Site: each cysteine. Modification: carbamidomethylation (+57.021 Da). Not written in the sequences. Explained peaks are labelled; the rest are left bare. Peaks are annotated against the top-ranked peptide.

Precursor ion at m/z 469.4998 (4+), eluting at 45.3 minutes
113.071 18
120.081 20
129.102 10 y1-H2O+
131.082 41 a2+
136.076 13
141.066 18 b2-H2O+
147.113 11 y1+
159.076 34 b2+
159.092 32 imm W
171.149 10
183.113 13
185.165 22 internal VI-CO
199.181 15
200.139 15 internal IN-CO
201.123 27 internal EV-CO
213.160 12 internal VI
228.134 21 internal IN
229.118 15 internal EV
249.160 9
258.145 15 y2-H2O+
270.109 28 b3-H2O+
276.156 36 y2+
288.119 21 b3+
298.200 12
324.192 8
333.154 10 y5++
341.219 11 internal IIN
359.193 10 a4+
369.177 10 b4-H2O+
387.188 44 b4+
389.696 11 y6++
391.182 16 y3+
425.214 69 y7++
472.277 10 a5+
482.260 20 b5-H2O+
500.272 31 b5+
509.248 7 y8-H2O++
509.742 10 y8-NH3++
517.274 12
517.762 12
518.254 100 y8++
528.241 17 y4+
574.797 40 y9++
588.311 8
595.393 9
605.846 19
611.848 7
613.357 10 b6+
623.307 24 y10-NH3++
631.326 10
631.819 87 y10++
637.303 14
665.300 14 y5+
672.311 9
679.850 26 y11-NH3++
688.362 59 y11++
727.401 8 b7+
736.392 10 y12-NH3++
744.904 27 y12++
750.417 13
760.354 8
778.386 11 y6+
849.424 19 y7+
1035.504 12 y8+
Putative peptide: GTEVIINLWALHHN[Deamidated]EK (high, 99%)
Modifications: deamidation on N14
Molecular formula: C85H131N23O25
Monoisotopic mass: 1873.9686 Da
Error: +0.8 ppm
Intensity explained: 82%
Cleavages seen: 14 of 15
Species: Homo sapiens
Order not fixed by the main ion series: G1-T2

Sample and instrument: Sampled organism(s): Homo sapiens. Conditions of this sample: clinical group: histologically normal; time: fetal; material: testis; extract: SDS-PAGE gel protein fractionation; method: gel fractionation, LTQ Orbitrap Velos; fraction: 11. Digestion of the proteins employed trypsin. How were the ions fragmented? By HCD.